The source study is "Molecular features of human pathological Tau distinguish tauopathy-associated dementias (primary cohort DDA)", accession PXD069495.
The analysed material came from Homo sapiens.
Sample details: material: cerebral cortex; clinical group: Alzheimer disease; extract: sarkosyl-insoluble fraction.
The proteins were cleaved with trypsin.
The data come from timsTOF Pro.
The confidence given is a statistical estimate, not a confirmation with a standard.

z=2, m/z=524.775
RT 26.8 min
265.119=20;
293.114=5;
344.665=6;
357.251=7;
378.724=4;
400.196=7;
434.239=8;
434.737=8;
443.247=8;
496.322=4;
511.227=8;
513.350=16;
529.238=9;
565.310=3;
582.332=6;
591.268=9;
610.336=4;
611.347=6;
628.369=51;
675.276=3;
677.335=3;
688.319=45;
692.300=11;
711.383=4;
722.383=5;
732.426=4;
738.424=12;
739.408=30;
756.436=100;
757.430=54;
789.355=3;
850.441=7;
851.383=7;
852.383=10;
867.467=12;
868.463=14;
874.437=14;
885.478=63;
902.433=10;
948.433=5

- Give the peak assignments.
  357.251 = y3, 513.350 = y4, 628.369 = y5, 756.436 = y6, 378.724 = y6^2, 885.478 = y7, 443.247 = y7^2, 293.114 = b2, 692.300 = b5, 789.355 = b6, 902.433 = b7, 496.322 = y4-NH3, 611.347 = y5-NH3, 738.424 = y6-H2O, 739.408 = y6-NH3, 867.467 = y7-H2O, 868.463 = y7-NH3, 434.239 = y7-H2O^2, 434.737 = y7-NH3^2, 675.276 = b5-NH3, 265.119 = a2, 874.437 = a7, 400.196 = internal QDR, 529.238 = internal EQDR

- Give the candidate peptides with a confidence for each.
  YEQDRPLK
How sure: 0.99

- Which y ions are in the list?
  y3, y4, y5, y6 and y7.

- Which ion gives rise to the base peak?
  Ion: y6. m/z: 756.436. Corresponds to the last 6 residues (QDRPLK), charge 1+.

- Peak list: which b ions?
  b2, b5, b6 and b7.

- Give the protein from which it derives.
  Phosphatidylethanolamine-binding protein 1 (PEBP1, P30086), residues 125 to 132.